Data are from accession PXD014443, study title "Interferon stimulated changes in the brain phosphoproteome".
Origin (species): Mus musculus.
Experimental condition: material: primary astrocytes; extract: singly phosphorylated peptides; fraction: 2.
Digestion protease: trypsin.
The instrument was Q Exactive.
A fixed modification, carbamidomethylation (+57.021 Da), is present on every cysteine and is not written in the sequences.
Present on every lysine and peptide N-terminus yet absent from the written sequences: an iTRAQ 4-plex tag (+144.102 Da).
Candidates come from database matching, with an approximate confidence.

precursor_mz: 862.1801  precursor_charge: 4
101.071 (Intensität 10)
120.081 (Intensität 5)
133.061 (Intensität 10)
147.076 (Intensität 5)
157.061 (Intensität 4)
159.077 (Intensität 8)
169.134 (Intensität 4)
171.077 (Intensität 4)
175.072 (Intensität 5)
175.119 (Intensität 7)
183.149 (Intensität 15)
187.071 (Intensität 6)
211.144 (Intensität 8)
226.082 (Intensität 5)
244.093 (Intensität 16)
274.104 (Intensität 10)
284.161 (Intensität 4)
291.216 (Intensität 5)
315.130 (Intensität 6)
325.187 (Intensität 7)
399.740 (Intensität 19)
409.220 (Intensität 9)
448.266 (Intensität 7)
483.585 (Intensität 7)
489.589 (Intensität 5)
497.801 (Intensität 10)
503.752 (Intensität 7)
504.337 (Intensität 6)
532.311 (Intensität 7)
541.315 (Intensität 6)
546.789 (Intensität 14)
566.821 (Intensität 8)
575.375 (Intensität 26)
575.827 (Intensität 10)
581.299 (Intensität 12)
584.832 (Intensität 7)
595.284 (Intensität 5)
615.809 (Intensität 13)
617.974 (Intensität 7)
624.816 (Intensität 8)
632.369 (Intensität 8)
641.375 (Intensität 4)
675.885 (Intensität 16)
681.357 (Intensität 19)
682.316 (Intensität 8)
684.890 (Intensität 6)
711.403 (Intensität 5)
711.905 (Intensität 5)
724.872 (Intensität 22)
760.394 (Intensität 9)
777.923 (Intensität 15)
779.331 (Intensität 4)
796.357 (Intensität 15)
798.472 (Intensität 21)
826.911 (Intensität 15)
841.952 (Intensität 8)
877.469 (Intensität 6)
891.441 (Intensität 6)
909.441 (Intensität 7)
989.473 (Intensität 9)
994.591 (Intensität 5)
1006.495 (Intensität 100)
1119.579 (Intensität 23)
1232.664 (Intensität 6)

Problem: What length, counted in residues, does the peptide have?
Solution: 31 residues.

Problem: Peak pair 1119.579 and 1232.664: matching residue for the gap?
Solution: A gap of 113.085 fits leucine or isoleucine (L/I), residue mass 113.084.

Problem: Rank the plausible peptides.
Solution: SKAPGS(ph)PVSSLSADQASSSTLLPLNSGEFSR (prob. 99%)

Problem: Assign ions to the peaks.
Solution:
ion	m/z
y1+	175.119
y3+	409.220
y5+	595.284
y6+	682.316
y7+	796.357
y8+	909.441
y9+	1006.495
y9++	503.752
y10+	1119.579
y11+	1232.664
b2+	504.337
b3+	575.375
b8++	546.789
b14++	826.911
y7-NH3+	779.331
y8-H2O+	891.441
y9-NH3+	989.473
b6-H3PO4+	798.472
b6-H3PO4++	399.740
b7-H3PO4++	448.266
b8-H3PO4+	994.591
b8-H3PO4++	497.801
b9-H3PO4++	541.315
b9-H2O++	581.299
b10-H3PO4++	584.832
b10-H2O++	624.816
b11-H3PO4++	641.375
b11-H2O++	681.357
b12-H3PO4++	684.890
b12-H2O++	724.872
b13-H2O++	760.394
b14-H3PO4++	777.923
b15-H3PO4++	841.952
b16-H3PO4++	877.469
SS-CO internal	147.076
SS-H2O internal	157.061
SA internal	159.077
SS internal	175.072
LP-CO internal	183.149
AD internal	187.071
LP internal	211.144
DQ internal	244.093
SAD internal	274.104
PVS internal	284.161
ADQ internal	315.130
PLN internal	325.187
Q immonium	101.071
F immonium	120.081

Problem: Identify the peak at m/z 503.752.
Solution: The peak at m/z 503.752 comes from y9++, that is, the last 9 residues (PLNSGEFSR), charge 2+.